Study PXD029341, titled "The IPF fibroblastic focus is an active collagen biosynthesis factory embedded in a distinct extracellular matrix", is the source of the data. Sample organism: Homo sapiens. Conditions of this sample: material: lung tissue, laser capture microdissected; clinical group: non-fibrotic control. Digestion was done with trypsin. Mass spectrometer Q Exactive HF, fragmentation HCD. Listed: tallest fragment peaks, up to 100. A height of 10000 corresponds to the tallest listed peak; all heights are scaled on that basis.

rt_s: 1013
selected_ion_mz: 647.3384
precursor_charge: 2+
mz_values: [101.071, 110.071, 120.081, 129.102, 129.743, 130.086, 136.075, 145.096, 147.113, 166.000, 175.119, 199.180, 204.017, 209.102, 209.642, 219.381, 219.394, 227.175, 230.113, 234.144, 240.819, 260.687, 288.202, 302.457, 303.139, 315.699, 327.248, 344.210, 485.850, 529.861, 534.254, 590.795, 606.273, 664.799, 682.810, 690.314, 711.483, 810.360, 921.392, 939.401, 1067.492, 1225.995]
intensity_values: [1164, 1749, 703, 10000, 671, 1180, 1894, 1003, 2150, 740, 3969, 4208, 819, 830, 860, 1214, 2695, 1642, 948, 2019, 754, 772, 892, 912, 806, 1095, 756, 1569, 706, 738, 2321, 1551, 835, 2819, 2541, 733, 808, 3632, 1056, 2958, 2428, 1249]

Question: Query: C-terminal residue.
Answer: K, that is, lysine.

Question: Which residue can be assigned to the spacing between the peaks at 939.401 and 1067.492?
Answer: The distance between the peaks is 128.091, which fits the residue mass of lysine (K), 128.095.

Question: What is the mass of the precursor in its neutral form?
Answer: 1292.662 Da, where the mass equals 2 times (m/z − 1.00728).

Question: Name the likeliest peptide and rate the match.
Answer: LLKEGFENESK (very strong, 99%)

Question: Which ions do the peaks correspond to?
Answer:
ion	m/z
immonium F	120.081
y1-18	129.102
y1-17	130.086
y1	147.113
a2	199.180
b2	227.175
y2	234.144
y9^2	534.254
y10^2	590.795
y5	606.273
y7	810.360
y8-18	921.392
y8	939.401
y9	1067.492